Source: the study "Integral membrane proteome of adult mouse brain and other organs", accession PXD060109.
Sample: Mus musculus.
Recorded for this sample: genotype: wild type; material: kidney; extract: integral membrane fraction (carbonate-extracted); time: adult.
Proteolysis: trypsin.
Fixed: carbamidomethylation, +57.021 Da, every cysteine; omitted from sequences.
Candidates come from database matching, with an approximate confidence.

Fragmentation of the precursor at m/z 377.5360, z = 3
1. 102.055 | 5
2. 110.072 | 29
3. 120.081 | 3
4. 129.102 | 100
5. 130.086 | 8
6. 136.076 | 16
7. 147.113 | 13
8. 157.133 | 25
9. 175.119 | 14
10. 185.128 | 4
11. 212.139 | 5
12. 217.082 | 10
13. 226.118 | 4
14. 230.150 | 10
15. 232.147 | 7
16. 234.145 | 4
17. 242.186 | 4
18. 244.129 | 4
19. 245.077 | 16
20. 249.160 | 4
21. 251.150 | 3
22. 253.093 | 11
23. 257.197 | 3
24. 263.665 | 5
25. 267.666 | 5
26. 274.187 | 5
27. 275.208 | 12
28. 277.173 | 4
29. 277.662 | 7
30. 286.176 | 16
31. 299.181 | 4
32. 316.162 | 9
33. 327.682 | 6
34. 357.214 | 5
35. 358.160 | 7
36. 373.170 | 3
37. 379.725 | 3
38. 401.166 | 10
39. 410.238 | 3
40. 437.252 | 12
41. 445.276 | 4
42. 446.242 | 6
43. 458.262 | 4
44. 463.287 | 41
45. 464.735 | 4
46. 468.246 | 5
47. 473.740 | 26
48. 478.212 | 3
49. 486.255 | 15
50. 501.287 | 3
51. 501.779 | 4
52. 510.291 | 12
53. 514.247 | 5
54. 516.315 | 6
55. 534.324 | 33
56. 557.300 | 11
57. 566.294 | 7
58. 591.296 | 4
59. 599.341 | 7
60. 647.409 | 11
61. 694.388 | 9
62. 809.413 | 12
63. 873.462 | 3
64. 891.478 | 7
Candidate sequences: {"AIHDKEYVR": 0.99}
Modified residues: none | Formula: C50H79N15O15 | Calculated monoisotopic mass: 1129.5880 Da | Matched intensity: 27% | Backbone bonds with an ion: 7 of 8 | Source protein: Alpha-aminoadipic semialdehyde synthase, mitochondrial (Aass, Q99K67) | Protein positions: 66-74 | Protein's organism: Mus musculus | Observed mass: 1129.586 Da | Residues the ladder does not order: A1-I2
Ion assignments:
175.119: y1 +R
274.187: y2 +V
437.252: y3 +Y
566.294: y4 +E
694.388: y5 +K
809.413: y6 +D
473.740: y7++ +H
316.162: y7+++
185.128: b2 +AI
464.735: y7-H2O++
157.133: a2
373.170: int. DKE
102.055: immonium E
110.072: immonium H
136.076: immonium Y
Probable co-eluting peptide: LKDELASTKK, charge 3, m/z 378.22; its peaks: y1 147.113, b2 242.186, y2 275.208, b3 357.214, y4 463.287, b4 486.255, y5 534.324, b5 599.341, y6 647.409, y8 891.478